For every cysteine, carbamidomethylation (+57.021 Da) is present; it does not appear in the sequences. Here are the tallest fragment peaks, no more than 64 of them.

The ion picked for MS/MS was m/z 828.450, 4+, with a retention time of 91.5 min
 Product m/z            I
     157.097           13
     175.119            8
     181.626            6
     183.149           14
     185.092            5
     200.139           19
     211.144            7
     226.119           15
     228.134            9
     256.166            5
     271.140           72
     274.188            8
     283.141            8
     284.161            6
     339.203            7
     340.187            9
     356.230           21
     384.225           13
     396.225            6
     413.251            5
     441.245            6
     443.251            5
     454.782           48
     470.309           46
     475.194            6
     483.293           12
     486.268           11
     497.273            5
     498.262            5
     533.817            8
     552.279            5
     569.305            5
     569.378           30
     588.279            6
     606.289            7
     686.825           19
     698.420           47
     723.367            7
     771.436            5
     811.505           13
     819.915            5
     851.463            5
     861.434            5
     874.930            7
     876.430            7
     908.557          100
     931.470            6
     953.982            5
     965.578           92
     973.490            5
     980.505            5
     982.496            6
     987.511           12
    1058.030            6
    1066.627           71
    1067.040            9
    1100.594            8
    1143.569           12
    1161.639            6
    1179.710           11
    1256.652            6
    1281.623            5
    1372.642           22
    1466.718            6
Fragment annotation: y1 +R at 175.119, y2 +V at 274.188, y4 +PV at 470.309, y5 +V at 569.378, y6 +E at 698.420, y7 +I at 811.505, y8 +P at 908.557, y8^2 at 454.782, y9 +G at 965.578, y9^2 at 483.293, y10 +T at 1066.627, y10^2 at 533.817, y11 +I at 1179.710, y21^2 at 1161.639, b2 +GV at 157.097, b3 +N at 271.140, b4 +I at 384.225, b5 +G at 441.245, b7 +GA at 569.305, b10 +GSY at 876.430, b13 +IYE at 1281.623, b19^2 at 953.982, y3-NH3 at 356.230, b7-NH3 at 552.279, b21-NH3^2 at 1058.030, a5 at 413.251, int PL-CO at 183.149, int NI-CO at 200.139, int PL at 211.144, int PQ at 226.119, int NI at 228.134, int GPQ at 283.141, int PQI at 339.203, int PIE at 340.187, int GPQI at 396.225, int PQITG at 497.273
Potential peptides:
* GVNIGGAGSYIYEKPLTEGPQITGPIEVPVVR (firm, 99%)
Modifications: none; Chemical formula: C150H240N38O46; Matched intensity: 78%; Observed mass: 3309.771 Da
Probable second peptide in the scan: LISEILSESVVPDVR [z=2] - b4 at 443.251, y4 at 486.268, y7 at 771.436, y9 at 987.511, y10 at 1100.594

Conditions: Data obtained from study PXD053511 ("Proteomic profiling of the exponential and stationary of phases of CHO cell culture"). Derived from Cricetulus griseus. Recorded for this sample: strain: CHO-K1GS (non-antibody producing); material: cell pellet; medium: CD FortiCHO with 4 mM L-glutamine; treatment: cycloheximide before harvest; dose: 100 µg/ml for 5 min; time: 96 h (exponential phase). Digestion of the proteins employed trypsin. Setup: Orbitrap Eclipse, HCD.